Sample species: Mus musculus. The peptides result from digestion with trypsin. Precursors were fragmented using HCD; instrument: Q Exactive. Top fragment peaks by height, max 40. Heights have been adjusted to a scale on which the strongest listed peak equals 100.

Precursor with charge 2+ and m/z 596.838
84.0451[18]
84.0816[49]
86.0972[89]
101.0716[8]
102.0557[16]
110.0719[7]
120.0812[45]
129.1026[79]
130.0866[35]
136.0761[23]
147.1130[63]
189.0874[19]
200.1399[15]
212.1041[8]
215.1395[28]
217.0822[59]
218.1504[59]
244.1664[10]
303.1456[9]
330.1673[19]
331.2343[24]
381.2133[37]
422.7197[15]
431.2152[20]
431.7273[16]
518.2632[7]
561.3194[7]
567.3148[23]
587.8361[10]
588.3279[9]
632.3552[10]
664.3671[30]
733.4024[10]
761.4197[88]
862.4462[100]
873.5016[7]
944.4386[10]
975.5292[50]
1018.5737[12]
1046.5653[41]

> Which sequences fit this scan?
YRIQATEIAK, probability 99%

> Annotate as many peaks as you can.
| m/z | ion |
|---|---|
| 84.0451 | immonium E-H2O |
| 84.0816 | immonium K-NH3 |
| 86.0972 | immonium L/I |
| 101.0716 | immonium Q |
| 102.0557 | immonium E |
| 129.1026 | y1-H2O |
| 130.0866 | y1-NH3 |
| 136.0761 | immonium Y |
| 147.1130 | y1 |
| 200.1399 | y2-H2O |
| 218.1504 | y2 |
| 303.1456 | b2-NH3 |
| 331.2343 | y3 |
| 422.7197 | b7-H2O++ |
| 431.7273 | b7++ |
| 561.3194 | b4 |
| 587.8361 | precursor-H2O++ |
| 588.3279 | precursor-NH3++ |
| 632.3552 | b5 |
| 733.4024 | b6 |
| 862.4462 | b7 |
| 873.5016 | y8 |
| 975.5292 | b8 |
| 1018.5737 | a9 |
| 1046.5653 | b9 |

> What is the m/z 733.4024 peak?
m/z 733.4024 is identified as b6, representing the first 6 residues (YRIQAT), charge 1+.

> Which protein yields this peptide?
DnaJ homolog subfamily C member 25 (Dnajc25, A2ALW5), residues 181 to 190.

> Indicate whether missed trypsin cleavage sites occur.
No cut occurred after R2, so the count is 1.

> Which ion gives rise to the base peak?
The identity of the m/z 862.4462 peak is b7: the first 7 residues (YRIQATE), charge 1+.